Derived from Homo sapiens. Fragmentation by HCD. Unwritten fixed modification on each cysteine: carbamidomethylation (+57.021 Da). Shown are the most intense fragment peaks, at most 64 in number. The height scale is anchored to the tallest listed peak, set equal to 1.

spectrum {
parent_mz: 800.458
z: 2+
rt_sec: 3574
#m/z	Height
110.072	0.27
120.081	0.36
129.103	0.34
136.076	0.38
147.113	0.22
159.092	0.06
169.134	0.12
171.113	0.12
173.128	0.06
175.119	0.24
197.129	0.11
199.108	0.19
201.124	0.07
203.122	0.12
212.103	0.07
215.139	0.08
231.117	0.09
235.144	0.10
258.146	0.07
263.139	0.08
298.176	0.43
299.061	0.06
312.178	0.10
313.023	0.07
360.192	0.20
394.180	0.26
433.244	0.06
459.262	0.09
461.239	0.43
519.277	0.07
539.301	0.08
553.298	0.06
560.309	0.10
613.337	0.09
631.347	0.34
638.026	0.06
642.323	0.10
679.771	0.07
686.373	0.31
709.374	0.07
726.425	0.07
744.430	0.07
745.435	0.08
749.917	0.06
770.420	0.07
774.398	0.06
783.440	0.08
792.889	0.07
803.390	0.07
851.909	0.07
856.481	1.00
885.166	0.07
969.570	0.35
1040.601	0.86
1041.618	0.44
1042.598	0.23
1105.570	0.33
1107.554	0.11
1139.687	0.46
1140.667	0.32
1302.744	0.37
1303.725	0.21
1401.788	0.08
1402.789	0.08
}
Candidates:
1) TPVYVALGIFVQHR, probability 99%
PTMs: none; Molecular formula: C76H118N20O18; Calculated monoisotopic mass: 1598.8933 Da; Share of listed intensity explained: 61%; Backbone bonds with an ion: 10 of 13; Protein match: 5'-AMP-activated protein kinase subunit gamma-1 (PRKAG1, P54619); Protein's organism: Homo sapiens; Precursor neutral mass: 1598.901 Da
Fragment matches:
856.481,y7+
1040.601,y9+
298.176,b3+
461.239,b4+
136.076,imm Y
1302.744,y11+
120.081,imm F
969.570,y8+
631.347,b6+
686.373,y5+
110.072,imm H
175.119,y1+
360.192,PVY internal
199.108,b2+
171.113,a2+
169.134,PV-CO internal
197.129,PV internal
560.309,b5+
312.178,y2+
235.144,VY-CO internal
613.337,b6-H2O+
459.262,PVYV internal
263.139,VY internal
1402.789,y12+ 13C
783.440,b8-H2O+
539.301,y4+
1401.788,y12+
744.430,b7+
726.425,b7-H2O+
433.244,a4+